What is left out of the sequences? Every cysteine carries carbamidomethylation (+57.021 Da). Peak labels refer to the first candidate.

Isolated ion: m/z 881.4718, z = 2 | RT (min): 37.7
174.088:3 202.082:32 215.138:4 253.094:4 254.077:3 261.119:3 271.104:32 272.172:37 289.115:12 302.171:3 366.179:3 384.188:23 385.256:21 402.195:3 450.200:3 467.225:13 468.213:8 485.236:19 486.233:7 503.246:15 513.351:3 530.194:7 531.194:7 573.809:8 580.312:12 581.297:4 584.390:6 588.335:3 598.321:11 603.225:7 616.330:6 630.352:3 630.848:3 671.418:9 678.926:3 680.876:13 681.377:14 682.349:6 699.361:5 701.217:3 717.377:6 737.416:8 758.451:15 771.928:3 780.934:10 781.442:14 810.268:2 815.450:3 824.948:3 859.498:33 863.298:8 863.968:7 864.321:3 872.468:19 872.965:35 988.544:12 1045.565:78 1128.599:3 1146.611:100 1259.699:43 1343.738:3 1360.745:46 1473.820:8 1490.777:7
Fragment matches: [(272.172, "y2"), (385.256, "y3"), (513.351, "y4"), (584.390, "y5"), (671.418, "y6"), (758.451, "y7"), (859.498, "y8"), (988.544, "y9"), (1045.565, "y10"), (1146.611, "y11"), (573.809, "y11++"), (1259.699, "y12"), (630.352, "y12++"), (1360.745, "y13"), (680.876, "y13++"), (1473.820, "y14"), (737.416, "y14++"), (780.934, "y15++"), (202.082, "b2"), (289.115, "b3"), (402.195, "b4"), (503.246, "b5"), (616.330, "b6"), (717.377, "b7"), (1490.777, "b15"), (1128.599, "y11-H2O"), (771.928, "y15-H2O++"), (815.450, "y16-H2O++"), (271.104, "b3-H2O"), (384.188, "b4-H2O"), (485.236, "b5-H2O"), (598.321, "b6-H2O"), (699.361, "b7-H2O"), (174.088, "a2"), (261.119, "a3"), (588.335, "a6"), (872.468, "p-H2O++"), (872.965, "p-NH3++"), (215.138, "int(LT)"), (302.171, "int(SLT)"), (630.848, "y12++ iso1"), (681.377, "y13++ iso1"), (781.442, "y15++ iso1")]
ID: NSSLTLTGETSSAKLPR
Probability correct: 99%
Formula: C73H128N22O28; Monoisotopic mass: 1760.9268 Da; Protein match: Intraflagellar transport protein 43 homolog (IFT43, Q96FT9); Taxon: Homo sapiens

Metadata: The biological source of the sample is Homo sapiens. The digesting enzyme was trypsin. Tandem mass spectra were obtained by HCD.